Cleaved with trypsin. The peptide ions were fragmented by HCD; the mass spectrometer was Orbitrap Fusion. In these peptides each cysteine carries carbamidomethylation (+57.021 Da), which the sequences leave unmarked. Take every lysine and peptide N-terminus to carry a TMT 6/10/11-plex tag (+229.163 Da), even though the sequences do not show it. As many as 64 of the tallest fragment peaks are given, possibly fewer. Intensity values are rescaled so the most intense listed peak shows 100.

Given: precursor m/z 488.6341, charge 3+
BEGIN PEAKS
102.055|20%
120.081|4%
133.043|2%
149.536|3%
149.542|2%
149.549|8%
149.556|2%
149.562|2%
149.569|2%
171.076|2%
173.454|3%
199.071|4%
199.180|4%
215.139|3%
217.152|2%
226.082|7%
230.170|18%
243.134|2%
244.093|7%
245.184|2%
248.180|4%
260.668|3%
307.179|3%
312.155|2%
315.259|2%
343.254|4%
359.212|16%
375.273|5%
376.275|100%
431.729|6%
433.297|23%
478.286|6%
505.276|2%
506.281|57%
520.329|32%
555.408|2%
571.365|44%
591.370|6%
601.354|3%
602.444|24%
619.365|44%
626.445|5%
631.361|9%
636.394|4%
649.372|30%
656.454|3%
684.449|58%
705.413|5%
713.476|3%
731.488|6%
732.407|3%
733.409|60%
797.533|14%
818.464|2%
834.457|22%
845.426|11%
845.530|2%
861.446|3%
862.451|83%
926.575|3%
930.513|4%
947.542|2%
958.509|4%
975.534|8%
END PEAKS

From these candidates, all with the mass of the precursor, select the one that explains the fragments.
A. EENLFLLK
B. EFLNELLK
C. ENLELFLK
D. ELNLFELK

B, which is EFLNELLK. A count of matched b and y ions gives 6 for A, 11 for B, 4 for C and 4 for D.

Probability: 99%
Ion assignments:
102.055: imm E
120.081: imm F
215.139: EL-CO internal
226.082: NE-H2O internal
230.170: whole tag
243.134: EL internal
244.093: NE internal
245.184: y2^2
359.212: b1
376.275: y1
478.286: a2
506.281: b2
591.370: a3
601.354: b3-H2O
602.444: y3
619.365: b3
705.413: a4
713.476: y4-H2O
731.488: y4
733.409: b4
834.457: a5
845.426: b5-NH3
845.530: y5
862.451: b5
947.542: a6
958.509: b6-NH3
975.534: b6